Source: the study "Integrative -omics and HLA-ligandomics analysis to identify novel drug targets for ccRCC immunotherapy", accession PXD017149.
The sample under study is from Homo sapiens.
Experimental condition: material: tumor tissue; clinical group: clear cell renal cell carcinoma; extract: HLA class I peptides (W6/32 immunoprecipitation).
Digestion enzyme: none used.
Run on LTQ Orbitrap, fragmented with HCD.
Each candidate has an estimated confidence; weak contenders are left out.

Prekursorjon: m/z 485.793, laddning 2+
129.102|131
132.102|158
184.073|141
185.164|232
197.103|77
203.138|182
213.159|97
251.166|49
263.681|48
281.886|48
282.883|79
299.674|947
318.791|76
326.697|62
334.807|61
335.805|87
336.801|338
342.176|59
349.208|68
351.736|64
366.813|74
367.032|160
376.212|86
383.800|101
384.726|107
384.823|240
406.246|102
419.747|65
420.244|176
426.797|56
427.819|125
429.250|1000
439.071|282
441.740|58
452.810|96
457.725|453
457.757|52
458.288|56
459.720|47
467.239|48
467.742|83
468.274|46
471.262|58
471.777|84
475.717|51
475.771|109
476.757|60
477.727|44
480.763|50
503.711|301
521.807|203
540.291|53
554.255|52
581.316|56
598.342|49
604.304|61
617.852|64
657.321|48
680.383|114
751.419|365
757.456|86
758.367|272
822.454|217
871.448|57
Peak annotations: y1 132.102, y2 203.138, y7 757.456, b5 598.342, b5^2 299.674, b6^2 349.208, b7^2 384.726, b8^2 420.244, b2-NH3 197.103, b5-NH3 581.316, b6-NH3 680.383, b7-NH3 751.419, b7-NH3^2 376.212, b8-NH3 822.454
Peptide matches:
  GRLRDVAAL, secure, 99%
PTMs: none; Formula: C41H75N15O12; Theoretical neutral mass: 969.5720 Da; Bond coverage: 5 of 8; Protein match: ER membrane protein complex subunit 10 (EMC10, Q5UCC4); Organism: Homo sapiens; Order not shown by the fragments: G1-R2, L3-D5